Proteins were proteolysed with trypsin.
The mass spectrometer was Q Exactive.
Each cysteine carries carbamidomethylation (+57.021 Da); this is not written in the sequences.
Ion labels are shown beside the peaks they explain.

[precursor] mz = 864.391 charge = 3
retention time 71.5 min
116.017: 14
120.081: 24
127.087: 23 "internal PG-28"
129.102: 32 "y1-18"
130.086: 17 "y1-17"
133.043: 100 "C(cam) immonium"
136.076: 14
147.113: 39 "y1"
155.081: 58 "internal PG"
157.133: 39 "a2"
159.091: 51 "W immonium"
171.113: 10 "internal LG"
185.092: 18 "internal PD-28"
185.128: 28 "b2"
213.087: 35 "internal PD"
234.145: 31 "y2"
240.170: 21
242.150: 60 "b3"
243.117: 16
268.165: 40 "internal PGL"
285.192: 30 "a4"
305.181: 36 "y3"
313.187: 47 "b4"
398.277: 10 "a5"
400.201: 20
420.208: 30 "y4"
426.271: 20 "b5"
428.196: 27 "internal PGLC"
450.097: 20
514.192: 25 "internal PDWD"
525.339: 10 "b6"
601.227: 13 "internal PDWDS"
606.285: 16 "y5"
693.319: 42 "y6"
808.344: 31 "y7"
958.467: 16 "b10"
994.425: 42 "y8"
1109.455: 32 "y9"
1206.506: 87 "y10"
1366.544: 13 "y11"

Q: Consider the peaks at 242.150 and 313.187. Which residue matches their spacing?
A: That is a gap of 71.037, so it matches alanine (A) (residue mass 71.037).

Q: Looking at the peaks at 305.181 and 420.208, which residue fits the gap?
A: The match is aspartate (D): gap 115.027, residue mass 115.027.

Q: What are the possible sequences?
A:
- ALGALVDSCAPGLCPDWDSWDASK (0.99)

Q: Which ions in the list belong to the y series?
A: y1, y2, y3, y4, y5, y6, y7, y8, y9, y10 and y11.

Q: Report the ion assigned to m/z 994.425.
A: The signal at m/z 994.425 corresponds to y8, namely the last 8 residues (WDSWDASK), charge 1+.

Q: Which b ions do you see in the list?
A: b2, b3, b4, b5, b6 and b10.